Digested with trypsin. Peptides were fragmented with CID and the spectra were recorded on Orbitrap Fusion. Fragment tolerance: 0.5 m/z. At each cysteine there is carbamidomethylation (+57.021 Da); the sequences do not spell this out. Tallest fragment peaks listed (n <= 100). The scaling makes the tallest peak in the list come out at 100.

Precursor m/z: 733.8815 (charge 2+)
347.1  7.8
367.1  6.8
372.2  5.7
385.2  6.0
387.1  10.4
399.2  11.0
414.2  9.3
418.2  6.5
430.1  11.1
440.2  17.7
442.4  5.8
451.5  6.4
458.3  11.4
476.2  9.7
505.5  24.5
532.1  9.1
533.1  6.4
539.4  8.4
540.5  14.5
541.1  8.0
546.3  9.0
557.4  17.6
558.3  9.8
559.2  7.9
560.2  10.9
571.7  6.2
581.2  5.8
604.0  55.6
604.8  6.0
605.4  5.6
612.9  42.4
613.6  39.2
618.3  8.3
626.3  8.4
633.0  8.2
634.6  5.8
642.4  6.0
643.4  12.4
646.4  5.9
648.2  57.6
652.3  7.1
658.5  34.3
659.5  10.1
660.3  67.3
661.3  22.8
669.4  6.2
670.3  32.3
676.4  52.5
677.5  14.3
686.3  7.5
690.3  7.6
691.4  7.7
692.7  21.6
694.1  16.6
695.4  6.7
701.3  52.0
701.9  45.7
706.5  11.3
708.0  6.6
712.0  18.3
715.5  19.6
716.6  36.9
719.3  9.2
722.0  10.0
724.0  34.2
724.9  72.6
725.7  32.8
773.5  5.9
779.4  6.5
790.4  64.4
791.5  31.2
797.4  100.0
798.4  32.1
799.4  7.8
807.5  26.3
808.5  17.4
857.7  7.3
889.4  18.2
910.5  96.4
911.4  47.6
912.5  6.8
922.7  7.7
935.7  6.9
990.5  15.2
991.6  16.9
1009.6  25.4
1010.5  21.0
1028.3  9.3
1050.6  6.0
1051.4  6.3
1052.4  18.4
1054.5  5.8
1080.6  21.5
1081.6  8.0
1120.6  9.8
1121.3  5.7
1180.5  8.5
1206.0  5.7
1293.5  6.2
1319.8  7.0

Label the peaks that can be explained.
  347.1 y3
  418.2 y4
  546.3 y5
  660.3 y6
  797.4 y7
  399.2 y7^2
  910.5 y8
  1009.6 y9
  505.5 y9^2
  1080.6 y10
  648.2 y12^2
  458.3 b5
  557.4 b6
  670.3 b7
  807.5 b8
  1120.6 b11
  643.4 y6-17
  779.4 y7-18
  440.2 b5-18
  539.4 b6-18
  724.9 prec-18^2
  661.3 y6 M+1
  798.4 y7 M+1
  808.5 b8 M+1
  911.4 y8 M+1
  1081.6 y10 M+1

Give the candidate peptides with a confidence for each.
GDTLAVLHNQAGDR
Confidence in the match: confident, 99%

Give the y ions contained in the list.
y3, y4, y5, y6, y7, y8, y9, y10 and y12.

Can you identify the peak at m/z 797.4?
It is y7 at m/z 797.4: the last 7 residues (HNQAGDR), charge 1+.

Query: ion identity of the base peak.
m/z 797.4 is assigned as y7, that is, the last 7 residues (HNQAGDR), charge 1+.

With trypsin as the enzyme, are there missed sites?
None.